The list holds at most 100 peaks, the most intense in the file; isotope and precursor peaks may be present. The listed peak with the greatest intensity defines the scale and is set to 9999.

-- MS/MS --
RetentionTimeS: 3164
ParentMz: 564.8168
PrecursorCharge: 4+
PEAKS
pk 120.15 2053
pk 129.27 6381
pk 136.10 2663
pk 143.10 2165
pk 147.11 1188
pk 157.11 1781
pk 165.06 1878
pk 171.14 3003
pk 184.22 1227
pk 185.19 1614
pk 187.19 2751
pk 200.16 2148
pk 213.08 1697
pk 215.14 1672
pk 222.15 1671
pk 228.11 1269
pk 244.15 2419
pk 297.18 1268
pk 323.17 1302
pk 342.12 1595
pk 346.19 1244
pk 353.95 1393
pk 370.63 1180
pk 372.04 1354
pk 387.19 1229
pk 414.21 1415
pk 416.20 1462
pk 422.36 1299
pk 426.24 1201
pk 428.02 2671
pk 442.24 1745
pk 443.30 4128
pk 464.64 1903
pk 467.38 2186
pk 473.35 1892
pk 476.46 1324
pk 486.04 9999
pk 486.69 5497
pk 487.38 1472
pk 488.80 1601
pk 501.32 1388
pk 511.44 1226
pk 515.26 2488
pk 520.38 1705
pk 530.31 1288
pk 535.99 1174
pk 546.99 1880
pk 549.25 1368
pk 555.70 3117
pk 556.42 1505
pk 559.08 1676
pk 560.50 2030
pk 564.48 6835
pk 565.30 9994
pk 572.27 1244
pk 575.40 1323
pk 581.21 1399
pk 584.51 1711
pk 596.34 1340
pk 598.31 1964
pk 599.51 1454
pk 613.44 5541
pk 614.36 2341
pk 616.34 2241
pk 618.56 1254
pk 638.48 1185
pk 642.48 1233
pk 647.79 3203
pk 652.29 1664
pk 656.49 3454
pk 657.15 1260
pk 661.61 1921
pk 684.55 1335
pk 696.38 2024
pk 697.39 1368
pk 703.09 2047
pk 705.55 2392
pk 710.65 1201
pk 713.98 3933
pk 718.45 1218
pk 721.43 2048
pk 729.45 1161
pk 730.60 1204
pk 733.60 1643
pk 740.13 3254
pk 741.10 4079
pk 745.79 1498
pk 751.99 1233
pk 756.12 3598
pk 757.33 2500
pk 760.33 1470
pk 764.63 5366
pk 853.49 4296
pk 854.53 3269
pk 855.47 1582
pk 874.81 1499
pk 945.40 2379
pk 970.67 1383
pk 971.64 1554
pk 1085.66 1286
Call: TKGEVTLTDNTLKLEGLPAQK
Confidence in the match: firm
Precursor mass error: +0.4 ppm
Explained intensity: 20%
Bonds covered: 12 of 20
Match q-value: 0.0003
Taxon: Methylorubrum extorquens
Order taken from the database: T1-E4, T11-E15, A19-Q20
Peak assignments: 147.11 -> y1, 346.19 -> y3, 416.20 -> b4, 443.30 -> y4, 473.35 -> b9++, 515.26 -> b5, 530.31 -> b10++, 556.42 -> y5, 560.50 -> prec-H2O++++, 598.31 -> b6-H2O, 613.44 -> y6, 614.36 -> y6 iso1, 616.34 -> b6, 656.49 -> y12++, 713.98 -> y13++, 729.45 -> b7, 764.63 -> y14++, 945.40 -> b9

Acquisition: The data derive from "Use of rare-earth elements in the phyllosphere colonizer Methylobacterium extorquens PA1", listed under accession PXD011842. Organism of origin: Methylorubrum extorquens PA1. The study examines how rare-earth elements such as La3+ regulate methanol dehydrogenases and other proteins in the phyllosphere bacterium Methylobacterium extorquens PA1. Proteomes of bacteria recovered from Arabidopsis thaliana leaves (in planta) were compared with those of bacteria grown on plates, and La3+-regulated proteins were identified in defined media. Recorded for this sample: strain: PA1; material: bacterial cells. The peptides come from proteins digested with trypsin. The peptide ions were fragmented by HCD; the mass spectrometer was Orbitrap Fusion. Expect fragment mass errors of up to 0.5 m/z.